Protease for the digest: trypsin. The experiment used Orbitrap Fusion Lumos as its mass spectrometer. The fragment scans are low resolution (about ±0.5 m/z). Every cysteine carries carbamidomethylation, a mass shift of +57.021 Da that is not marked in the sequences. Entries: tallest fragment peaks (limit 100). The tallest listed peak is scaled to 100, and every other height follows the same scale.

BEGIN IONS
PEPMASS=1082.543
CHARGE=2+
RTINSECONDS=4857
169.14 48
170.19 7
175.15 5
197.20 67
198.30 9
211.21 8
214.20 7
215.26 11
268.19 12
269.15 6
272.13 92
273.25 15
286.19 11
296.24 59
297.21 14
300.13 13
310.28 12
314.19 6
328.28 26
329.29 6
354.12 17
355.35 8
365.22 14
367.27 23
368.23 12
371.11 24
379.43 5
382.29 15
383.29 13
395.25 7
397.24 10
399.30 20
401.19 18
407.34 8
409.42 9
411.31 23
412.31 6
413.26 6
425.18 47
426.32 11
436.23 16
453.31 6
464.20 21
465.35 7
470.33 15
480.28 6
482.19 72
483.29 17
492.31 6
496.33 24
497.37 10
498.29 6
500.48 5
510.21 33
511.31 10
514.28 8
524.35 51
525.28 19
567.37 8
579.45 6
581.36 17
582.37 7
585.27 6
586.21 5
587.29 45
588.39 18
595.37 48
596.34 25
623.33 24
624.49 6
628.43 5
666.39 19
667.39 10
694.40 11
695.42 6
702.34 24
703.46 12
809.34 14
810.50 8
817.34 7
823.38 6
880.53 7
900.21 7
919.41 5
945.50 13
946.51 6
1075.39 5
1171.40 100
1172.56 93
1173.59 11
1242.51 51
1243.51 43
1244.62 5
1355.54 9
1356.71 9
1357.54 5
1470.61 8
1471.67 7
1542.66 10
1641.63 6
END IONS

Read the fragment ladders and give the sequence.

A precursor at m/z 1082.543 with charge 2+ means a neutral mass of 2163.071 Da.

Take water plus a proton (19.018) as the start and read the y series from the C-terminus:
y1 175.15: +156.13 = R
y2 272.13: +96.98 = P
y3 401.19: +129.06 = E
y 587.29: +186.10 = a gap that may be W, or A + D, or E + G, or S + V (this step gives no order)
y 702.34: +115.05 = D
y 817.34: +115.00 = D
y 945.50: +128.16 = K/Q
y 1171.40: +225.90 = a gap that may be E + P, or L/I + L/I (this step gives no order)
y 1242.51: +71.11 = A
y 1355.54: +113.03 = L/I
y 1470.61: +115.07 = D
End of the y ladder to MH+: 693.47 = residues not identified by this step

b ladder (N-terminus first), start = proton (1.007):
b 328.28: +327.27 = residues not identified by this step
b 425.18: +96.90 = P
b 524.35: +99.17 = V
b 623.33: +98.98 = V
b 694.40: +71.07 = A
b 809.34: +114.94 = D

Reading, N- to C-terminus: <327.27>PVVADLA<225.90>(K/Q)DD<186.10>EPR (unresolved stretches are given as masses). L stands for leucine or isoleucine, which have the same mass.

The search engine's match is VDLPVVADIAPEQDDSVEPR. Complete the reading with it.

- VDL: calculated 327.179, observed 327.27
- PE: calculated 226.095, observed 225.90
- SV: calculated 186.100, observed 186.10
Its calculated mass is 2163.070 Da, and the precursor gives 2163.071.

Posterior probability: 99%
Fragment matches: 175.15 y1; 197.20 b2-H2O; 272.13 y2; 300.13 a3; 310.28 b3-H2O; 328.28 b3; 397.24 a4; 401.19 y3; 407.34 b4-H2O; 425.18 b4; 426.32 b4 13C; 482.19 y4-H2O; 483.29 y4-H2O 13C; 496.33 a5; 524.35 b5; 525.28 b5 13C; 587.29 y5; 588.39 y5 13C; 595.37 a6; 623.33 b6; 624.49 b6 13C; 666.39 a7; 694.40 b7; 695.42 b7 13C; 702.34 y6; 703.46 y6 13C; 809.34 b8; 810.50 b8 13C; 817.34 y7; 945.50 y8; 946.51 y8 13C; 1171.40 y10; 1172.56 y10 13C; 1242.51 y11; 1243.51 y11 13C; 1355.54 y12; 1356.71 y12 13C; 1470.61 y13; 1471.67 y13 13C